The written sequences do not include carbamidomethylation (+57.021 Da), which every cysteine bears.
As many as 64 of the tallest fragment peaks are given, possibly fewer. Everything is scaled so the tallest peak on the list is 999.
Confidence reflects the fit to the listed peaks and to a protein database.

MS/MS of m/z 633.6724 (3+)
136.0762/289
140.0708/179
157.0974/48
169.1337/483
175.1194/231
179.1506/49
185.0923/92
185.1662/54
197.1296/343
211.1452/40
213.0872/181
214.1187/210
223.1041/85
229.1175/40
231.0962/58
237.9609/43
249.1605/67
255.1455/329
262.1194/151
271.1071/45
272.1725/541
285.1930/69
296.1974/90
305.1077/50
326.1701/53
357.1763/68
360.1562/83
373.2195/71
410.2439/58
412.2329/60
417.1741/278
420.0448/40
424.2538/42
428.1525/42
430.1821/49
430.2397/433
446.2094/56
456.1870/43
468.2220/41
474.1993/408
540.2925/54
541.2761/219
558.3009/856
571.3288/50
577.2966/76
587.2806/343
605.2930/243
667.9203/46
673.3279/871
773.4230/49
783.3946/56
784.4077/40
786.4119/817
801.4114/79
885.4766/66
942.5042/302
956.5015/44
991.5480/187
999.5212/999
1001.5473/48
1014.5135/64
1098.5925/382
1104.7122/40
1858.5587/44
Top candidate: ETFGGLPVVGGVLDQGTPR, probability 99%
Modifications: none
Molecular formula: C84H135N23O27
Calculated mass: 1897.9898 Da
Share of listed intensity explained: 83%
Species: Sordaria macrospora
Neutral mass: 1897.995 Da
Residues whose order the peaks leave open: E1-T2, F3-L6, P7-V8
Annotated peaks: 157.0974 (internal VG), 169.1337 (internal PV-CO), 175.1194 (y1), 197.1296 (internal PV), 211.1452 (internal LP), 213.0872 (b2-H2O), 214.1187 (internal VGG), 229.1175 (internal LD), 231.0962 (b2), 255.1455 (y2-NH3), 262.1194 (internal FGG), 272.1725 (y2), 296.1974 (internal PVV), 357.1763 (internal LDQ), 360.1562 (b3-H2O), 373.2195 (y3), 412.2329 (y4-H2O), 417.1741 (b4-H2O), 430.2397 (y4), 474.1993 (b5-H2O), 540.2925 (y5-H2O), 541.2761 (y5-NH3), 558.3009 (y5), 577.2966 (a6), 587.2806 (b6-H2O), 605.2930 (b6), 673.3279 (y6), 773.4230 (a8), 783.3946 (b8-H2O), 786.4119 (y7), 801.4114 (b8), 885.4766 (y8), 942.5042 (y9), 999.5212 (y10), 1014.5135 (b11), 1098.5925 (y11)

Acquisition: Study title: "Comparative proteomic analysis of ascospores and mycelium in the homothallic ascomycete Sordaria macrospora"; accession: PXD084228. Material from Sordaria macrospora was analysed. Experimental condition: genotype: wild type; medium: SWG medium. The proteins underwent trypsin digestion. Fragmentation was carried out by HCD, with Q Exactive HF as the instrument.